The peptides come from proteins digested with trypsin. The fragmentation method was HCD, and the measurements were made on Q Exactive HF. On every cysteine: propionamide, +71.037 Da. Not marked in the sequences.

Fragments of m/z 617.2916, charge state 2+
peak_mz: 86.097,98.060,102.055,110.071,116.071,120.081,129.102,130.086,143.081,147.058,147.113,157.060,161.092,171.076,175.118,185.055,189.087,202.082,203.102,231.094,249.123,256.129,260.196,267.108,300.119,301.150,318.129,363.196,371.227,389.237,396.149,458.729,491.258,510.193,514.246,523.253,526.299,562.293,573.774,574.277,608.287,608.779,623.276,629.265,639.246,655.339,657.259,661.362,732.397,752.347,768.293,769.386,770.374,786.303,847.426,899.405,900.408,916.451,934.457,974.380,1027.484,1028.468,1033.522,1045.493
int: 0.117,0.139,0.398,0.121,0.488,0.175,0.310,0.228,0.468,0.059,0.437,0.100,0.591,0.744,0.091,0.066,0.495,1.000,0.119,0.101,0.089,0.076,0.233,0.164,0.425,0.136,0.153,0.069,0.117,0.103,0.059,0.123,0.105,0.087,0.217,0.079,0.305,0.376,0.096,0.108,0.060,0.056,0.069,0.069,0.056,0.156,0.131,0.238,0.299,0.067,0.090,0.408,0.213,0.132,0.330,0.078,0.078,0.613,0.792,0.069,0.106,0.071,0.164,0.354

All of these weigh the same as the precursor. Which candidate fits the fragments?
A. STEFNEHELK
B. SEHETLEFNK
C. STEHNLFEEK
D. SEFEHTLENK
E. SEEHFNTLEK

A, sequence STEFNEHELK.

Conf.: almost certain, 99%
Ions assigned:
147.113,y(1) +K
260.196,y(2) +L
389.237,y(3) +E
526.299,y(4) +H
655.339,y(5) +E
769.386,y(6) +N
916.451,y(7) +F
458.729,y(7)^2+
1045.493,y(8) +E
523.253,y(8)^2+
573.774,y(9)^2+ +T
189.087,b(2) +ST
318.129,b(3) +E
974.380,b(8)
129.102,y(1)-H2O
130.086,y(1)-NH3
371.227,y(3)-H2O
1027.484,y(8)-H2O
1028.468,y(8)-NH3
514.246,y(8)-H2O^2+
171.076,b(2)-H2O
300.119,b(3)-H2O
161.092,a(2)
608.287,p-H2O^2+
608.779,p-NH3^2+
267.108,internal EH
396.149,internal EHE
510.193,internal NEHE
86.097,immonium L/I
102.055,immonium E
110.071,immonium H
120.081,immonium F
574.277,y(9)^2+ isotope